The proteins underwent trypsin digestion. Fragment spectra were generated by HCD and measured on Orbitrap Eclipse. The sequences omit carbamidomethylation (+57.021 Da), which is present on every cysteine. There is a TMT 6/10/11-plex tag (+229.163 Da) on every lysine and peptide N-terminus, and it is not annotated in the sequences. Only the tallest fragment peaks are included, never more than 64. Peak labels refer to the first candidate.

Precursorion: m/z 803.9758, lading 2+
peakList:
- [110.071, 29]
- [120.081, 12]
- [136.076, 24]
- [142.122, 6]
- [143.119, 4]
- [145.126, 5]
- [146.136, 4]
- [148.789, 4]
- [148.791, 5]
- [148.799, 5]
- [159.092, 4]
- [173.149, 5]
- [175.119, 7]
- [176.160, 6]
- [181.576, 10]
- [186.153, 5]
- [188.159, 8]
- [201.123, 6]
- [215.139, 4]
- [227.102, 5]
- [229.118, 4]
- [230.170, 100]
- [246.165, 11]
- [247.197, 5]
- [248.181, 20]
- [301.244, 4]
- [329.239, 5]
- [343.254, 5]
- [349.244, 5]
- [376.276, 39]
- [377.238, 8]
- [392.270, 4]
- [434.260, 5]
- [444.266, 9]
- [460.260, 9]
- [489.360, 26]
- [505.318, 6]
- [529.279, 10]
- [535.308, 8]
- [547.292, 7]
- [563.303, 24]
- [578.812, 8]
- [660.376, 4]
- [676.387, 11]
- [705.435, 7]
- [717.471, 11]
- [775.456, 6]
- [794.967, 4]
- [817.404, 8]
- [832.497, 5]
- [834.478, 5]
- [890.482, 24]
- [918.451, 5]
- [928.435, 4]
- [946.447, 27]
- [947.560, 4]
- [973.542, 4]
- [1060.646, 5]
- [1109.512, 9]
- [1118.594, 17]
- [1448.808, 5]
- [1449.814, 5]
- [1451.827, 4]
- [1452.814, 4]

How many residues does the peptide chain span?
Number of residues: 10.

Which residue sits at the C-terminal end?
K = lysine.

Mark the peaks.
376.276 y1, 489.360 y2, 717.471 y4, 832.497 y5, 377.238 b1, 434.260 b2, 563.303 b3, 676.387 b4, 775.456 b5, 890.482 b6, 1118.594 b8, 349.244 a1, 535.308 a3, 794.967 prec-H2O++, 120.081 immonium F, 230.170 whole tag

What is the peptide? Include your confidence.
{"FGEIVDIDIK": "99%"}